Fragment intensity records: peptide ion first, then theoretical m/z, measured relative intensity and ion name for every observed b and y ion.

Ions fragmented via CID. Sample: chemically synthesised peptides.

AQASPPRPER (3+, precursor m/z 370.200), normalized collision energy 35
175.119	1	y1
200.103	16	b2
201.111	2	y3++
271.140	3	b3
304.162	1	y2
327.688	1	y5++
376.214	2	y6++
401.214	1	y3
403.219	1	b8++
419.730	12	y7++
455.249	100	y8++
467.741	1	b9++
557.315	1	y4
654.368	1	y5
751.421	1	y6

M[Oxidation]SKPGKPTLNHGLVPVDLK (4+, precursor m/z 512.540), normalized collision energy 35
147.113	1	y1
182.088	1	b3++
188.116	1	y3++
235.075	2	b2
237.650	1	y4++
248.135	1	b7+++
260.197	73	y2
281.818	1	b8+++
286.176	16	y5++
323.173	10	b6++
326.531	1	y9+++
335.710	5	y6++
357.527	1	b10+++
363.170	4	b3
371.699	1	b7++
375.224	2	y3
392.252	1	y7++
402.240	1	y11+++
403.213	12	b11+++
420.763	1	y8++
422.220	51	b12+++
422.223	51	b8++
459.915	78	b13+++
460.222	78	b4
468.273	64	y13+++
474.292	2	y4
478.765	4	b9++
489.293	3	y9++
517.244	1	b5
535.787	3	b10++
546.314	1	y10++
558.312	4	b16+++
562.330	11	y16+++
571.345	100	y5
605.028	23	y17+++
632.827	19	b12++
634.039	11	y18+++
634.349	11	b18+++
645.339	23	b6
653.380	6	y12++
670.413	25	y6
689.369	46	b13++
701.906	52	y13++
742.392	1	b7
765.954	1	y14++
783.497	8	y7
787.430	1	b15++
794.464	1	y15++
836.964	2	b16++
840.519	7	y8
842.991	1	y16++
956.523	1	b9
1091.621	1	y10
1207.625	1	b11
1305.753	1	y12

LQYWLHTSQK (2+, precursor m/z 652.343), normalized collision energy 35
242.150	25	b2
275.171	2	y2
357.201	1	y6++
362.203	9	y3
405.213	15	b3
421.221	1	b6++
450.240	1	y7++
463.251	25	y4
471.745	1	b7++
515.261	1	b8++
531.772	39	y8++
579.291	2	b9++
591.293	10	b4
595.801	10	y9++
600.310	45	y5
704.377	9	b5
713.394	38	y6
841.436	18	b6
899.473	54	y7
942.483	10	b7
1029.515	4	b8
1062.537	100	y8
1157.574	10	b9
1190.595	1	y9

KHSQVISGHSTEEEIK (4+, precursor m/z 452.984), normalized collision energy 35
133.584	1	b2++
147.113	2	y1
177.100	1	b3++
194.112	1	b5+++
195.123	2	y3++
241.130	3	b4++
259.645	7	y4++
260.197	24	y2
266.161	2	b2
290.664	11	b5++
324.826	7	y8+++
325.510	11	b9+++
347.206	16	b6++
353.193	2	b3
354.521	5	b10+++
372.844	2	y10+++
374.690	1	y6++
388.204	2	b11+++
389.239	2	y3
390.722	1	b7++
410.538	14	y11+++
418.206	3	y7++
419.233	1	b8++
431.218	2	b12+++
474.232	9	b13+++
481.252	3	b4
486.735	8	y8++
487.762	7	b9++
515.246	10	y9++
515.258	10	y14+++
517.246	20	b14+++
518.282	3	y4
531.278	2	b10++
558.762	100	y10++
560.944	2	y15+++
580.320	11	b5
615.304	67	y11++
646.323	8	b12++
647.325	6	y5
664.838	15	y12++
693.404	2	b6
710.844	16	b13++
748.372	3	y6
772.384	1	y14++
775.366	6	b14++
780.436	1	b7
835.404	5	y7
837.458	1	b8
972.463	1	y8
974.517	1	b9
1029.485	1	y9
1116.517	1	y10

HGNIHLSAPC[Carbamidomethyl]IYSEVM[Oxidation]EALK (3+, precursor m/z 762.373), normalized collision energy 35
260.197	3	y2
280.140	7	b5++
304.160	1	y5++
309.131	2	b3
331.234	3	y3
336.682	6	b6++
380.198	8	b7++
415.717	18	b8++
422.215	6	b4
460.277	5	y4
464.243	5	b9++
543.263	10	y9++
544.259	52	b10++
559.274	12	b5
599.805	5	y10++
600.801	44	b11++
607.312	14	y5
672.358	12	b6
679.820	3	y11++
682.332	58	b12++
706.380	25	y6
725.848	19	b13++
728.347	100	y12++
790.370	17	b14++
807.381	5	y14++
830.427	60	b8
835.423	20	y7
839.904	10	b15++
863.923	5	y15++
913.422	12	b16++
922.455	52	y8
927.480	2	b9
932.453	8	y16++
977.943	7	b17++
988.995	5	y17++
1013.461	28	b18++
1046.016	2	y18++
1070.004	12	b19++
1074.527	5	y19++
1085.518	53	y9
1087.510	12	b10
1198.602	11	y10
1200.594	8	b11
1358.633	2	y11
1363.658	1	b12
1455.686	12	y12
1526.723	2	y13
1613.755	2	y14
1726.839	1	y15

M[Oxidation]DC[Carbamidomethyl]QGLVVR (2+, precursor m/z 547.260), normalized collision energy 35
175.119	28	y1
263.070	24	b2
272.184	1	y5++
274.187	69	y2
336.214	1	y6++
373.256	100	y3
416.229	15	y7++
423.100	32	b3
486.340	16	y4
543.361	42	y5
608.180	5	b5
671.420	43	y6
721.264	37	b6
820.333	35	b7
831.451	53	y7
919.401	29	b8
946.477	15	y8

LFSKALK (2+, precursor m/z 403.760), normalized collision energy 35
147.113	4	y1
230.168	1	y4++
260.197	1	y2
261.160	18	b2
273.684	1	y5++
274.166	1	b5++
330.708	1	b6++
331.234	5	y3
347.218	11	y6++
348.192	7	b3
459.329	3	y4
476.287	1	b4
546.361	100	y5
547.324	32	b5
660.408	9	b6
693.429	21	y6

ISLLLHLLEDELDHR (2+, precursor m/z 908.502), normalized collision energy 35
312.178	29	y2
427.205	18	y3
427.292	18	b4
452.305	8	b8++
540.289	12	y4
540.376	12	b5
574.340	7	b10++
638.818	19	y10++
638.861	19	b11++
669.331	32	y5
677.434	24	b6
752.917	29	b13++
784.358	45	y6
790.519	68	b7
808.444	8	y13++
821.446	13	b14++
851.960	28	y14++
1026.485	71	y8
1032.645	12	b9
1139.569	47	y9
1147.672	34	b10
1276.628	100	y10
1276.715	100	b11
1389.799	16	b12
1504.826	56	b13
1641.885	19	b14

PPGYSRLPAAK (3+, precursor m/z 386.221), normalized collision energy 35
147.113	2	y1
193.624	1	y4++
195.113	1	b2
218.150	1	y2
250.166	1	y5++
252.134	1	b3
289.187	1	y3
328.216	1	y6++
329.669	2	b6++
371.732	1	y7++
386.211	1	b7++
386.240	1	y4
415.198	1	b4
434.737	1	b8++
453.264	1	y8++
470.256	6	b9++
481.775	7	y9++
499.324	1	y5
502.230	1	b5
505.775	16	b10++
530.301	100	y10++
655.425	1	y6
658.331	1	b6
742.457	1	y7
771.415	1	b7
905.520	1	y8
939.505	1	b9
962.542	1	y9

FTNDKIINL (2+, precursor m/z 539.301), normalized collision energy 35
246.145	40	y2
249.123	19	b2
358.221	1	y6++
359.229	11	y3
360.190	2	b6++
363.166	1	b3
415.243	2	y7++
465.766	15	y8++
472.313	3	y4
473.753	51	b8++
478.193	7	b4
600.408	6	y5
606.288	7	b5
715.435	8	y6
719.372	24	b6
829.478	56	y7
832.456	100	b7
930.525	7	y8
946.499	19	b8

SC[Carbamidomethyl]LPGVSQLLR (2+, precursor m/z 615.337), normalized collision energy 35
175.119	1	y1
248.070	12	b2
288.203	7	y2
358.227	1	y6++
361.154	26	b3
386.737	1	y7++
401.287	2	y3
435.264	8	y8++
458.207	1	b4
491.806	13	y9++
515.228	1	b5
529.346	2	y4
571.821	1	y10++
701.329	1	b7
715.446	2	y6
772.468	4	y7
829.387	1	b8
869.520	100	y8
942.471	5	b9
982.604	12	y9
1055.555	6	b10

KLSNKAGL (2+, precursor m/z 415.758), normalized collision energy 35
132.102	4	y1
189.123	8	y2
222.134	1	b4++
242.186	12	b2
260.160	4	y3
286.182	2	b5++
295.169	2	y6++
321.700	7	b6++
329.218	6	b3
350.211	12	b7++
351.711	13	y7++
388.255	14	y4
443.261	7	b4
502.298	10	y5
571.356	20	b5
589.330	100	y6
642.393	12	b6
699.415	3	b7
702.414	94	y7

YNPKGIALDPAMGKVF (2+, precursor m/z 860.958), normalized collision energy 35
265.155	1	y2
278.114	2	b2
375.166	1	b3
393.250	1	y3
450.271	4	y4
489.260	1	y9++
503.261	2	b4
535.287	1	b10++
560.283	2	b5
570.806	1	b11++
581.312	10	y5
581.320	10	y11++
636.326	2	b12++
652.349	1	y6
664.837	2	b13++
673.367	12	b6
722.405	31	y14++
728.884	10	b14++
744.404	6	b7
749.401	100	y7
778.419	69	b15++
779.427	23	y15++
864.428	2	y8
972.515	78	b9
977.512	7	y9
1048.550	15	y10
1069.568	1	b10
1140.605	7	b11
1161.634	3	y11
1218.655	16	y12
1271.645	9	b12
1328.667	5	b13
1346.750	2	y13
1443.803	4	y14
1456.762	1	b14
1557.846	1	y15

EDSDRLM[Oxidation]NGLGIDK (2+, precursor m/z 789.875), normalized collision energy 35
245.077	2	b2
262.140	12	y2
332.109	1	b3
358.701	2	y7++
375.224	5	y3
432.182	21	b7++
432.218	21	y8++
432.245	21	y4
447.136	3	b4
489.203	2	b8++
517.714	3	b9++
545.329	7	y5
566.811	37	y10++
574.256	1	b10++
602.351	11	y6
602.767	11	b11++
603.237	9	b5
624.324	10	y11++
659.309	15	b12++
667.840	100	y12++
716.321	28	b6
716.394	28	y7
725.354	44	y13++
863.356	15	b7
863.429	15	y8
976.513	5	y9
977.399	10	b8
1034.421	9	b9
1132.614	3	y10
1147.505	20	b10
1204.526	7	b11
1247.641	1	y11
1317.610	21	b12
1334.673	2	y12
1432.637	23	b13
1449.700	2	y13